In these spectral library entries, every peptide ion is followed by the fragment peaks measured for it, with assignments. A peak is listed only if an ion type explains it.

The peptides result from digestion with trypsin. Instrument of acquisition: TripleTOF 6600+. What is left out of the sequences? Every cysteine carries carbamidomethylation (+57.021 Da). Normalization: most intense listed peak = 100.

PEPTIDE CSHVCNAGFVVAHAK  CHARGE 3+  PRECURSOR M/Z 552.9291
120.0811 63 Imm-F
218.1494 13 y2
355.2060 13 y3
385.1331 13 b3
414.7371 13 y8++
415.1620 13 b7++
426.2431 50 y4
525.3142 100 y5
616.2692 13 b11++
624.3837 100 y6
636.8273 13 y12++
758.2675 13 b6
828.4711 56 y8
886.3329 75 b8
1016.3513 13 b9-NH3
1033.4056 31 b9
1132.4733 19 b10
1285.5516 6 b12-NH3
Estimated confidence: 99%

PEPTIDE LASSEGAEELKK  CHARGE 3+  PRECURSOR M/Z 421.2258
129.1011 16 y1-H2O
130.0849 13 y1-NH3
147.1147 16 y1
157.1315 16 a2
185.1285 20 b2
415.2206 20 p-H2O+++
539.2757 99 y10++
574.7916 100 y11++
628.3570 7 y5-H2O
646.3740 13 y5
774.4253 23 y7
903.4734 7 y8
990.4924 3 y9
Estimated confidence: 99%

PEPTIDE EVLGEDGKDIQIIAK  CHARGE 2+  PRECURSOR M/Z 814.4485
201.1243 3 a2
218.1461 6 y2
229.1183 4 b2
342.2026 2 b3
685.4719 2 y6
741.3860 2 b14++
749.9219 2 y14++
800.4814 2 y7
985.5991 2 y9
1056.5143 2 b10
1100.6349 2 y10
1184.5973 4 b11
1229.6560 2 y11
1286.6929 8 y12
1297.6862 4 b12
1392.7341 4 b13-H2O
1399.7812 4 y13
1410.7294 3 b13
1627.8937 100 p
Estimated confidence: 99%

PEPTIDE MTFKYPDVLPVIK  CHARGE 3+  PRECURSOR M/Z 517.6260
104.0519 90 Imm-M
147.1136 20 y1
205.0982 30 a2
276.1696 46 internal FK
312.1539 20 internal PDV
440.7813 30 y8++
456.3206 60 y4
540.2853 20 internal TFKY
548.2761 20 b9++
569.4116 20 y5
710.4231 60 y12++
880.5377 100 y8
883.3989 30 b7
982.4736 30 b8
1043.6033 70 y9
1095.5511 10 b9
1318.7747 40 y11
Estimated confidence: 99%